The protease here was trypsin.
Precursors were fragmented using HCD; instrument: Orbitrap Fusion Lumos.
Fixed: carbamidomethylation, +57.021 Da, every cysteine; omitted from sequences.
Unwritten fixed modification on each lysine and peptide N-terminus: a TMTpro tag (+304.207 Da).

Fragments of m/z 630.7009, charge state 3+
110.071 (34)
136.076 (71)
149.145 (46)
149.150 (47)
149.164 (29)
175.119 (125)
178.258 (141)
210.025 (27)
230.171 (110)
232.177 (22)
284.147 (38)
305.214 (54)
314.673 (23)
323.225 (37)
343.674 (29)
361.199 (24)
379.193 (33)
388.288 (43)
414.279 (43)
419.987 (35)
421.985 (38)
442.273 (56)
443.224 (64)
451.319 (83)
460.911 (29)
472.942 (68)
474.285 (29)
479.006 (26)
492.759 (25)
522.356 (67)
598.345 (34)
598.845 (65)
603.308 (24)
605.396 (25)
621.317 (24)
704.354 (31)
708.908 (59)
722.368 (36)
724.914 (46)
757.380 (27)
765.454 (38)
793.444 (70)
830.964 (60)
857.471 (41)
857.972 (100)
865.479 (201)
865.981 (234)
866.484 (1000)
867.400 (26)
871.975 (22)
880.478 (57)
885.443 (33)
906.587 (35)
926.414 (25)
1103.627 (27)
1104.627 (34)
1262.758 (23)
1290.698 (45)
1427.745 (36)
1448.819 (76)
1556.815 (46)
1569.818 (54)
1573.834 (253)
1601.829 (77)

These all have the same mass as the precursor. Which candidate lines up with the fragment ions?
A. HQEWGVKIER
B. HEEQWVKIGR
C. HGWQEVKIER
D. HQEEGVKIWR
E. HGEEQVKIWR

E. b and y ions matched: 6 for A, 4 for B, 4 for C, 12 for D and 16 for E.

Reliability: 99%
Labelled peaks: {"110.071": "H immonium", "175.119": "y(1)", "305.214": "whole tag", "314.673": "b(3) 2+", "361.199": "y(2)", "379.193": "b(4) 2+", "414.279": "a(1)", "442.273": "b(1)", "443.224": "b(5) 2+", "474.285": "y(3)", "492.759": "b(6) 2+", "708.908": "b(7) 2+", "724.914": "y(9) 2+", "757.380": "b(4)", "765.454": "b(8) 2+", "885.443": "b(5)", "906.587": "y(4)", "1262.758": "y(7)", "1448.819": "y(9)"}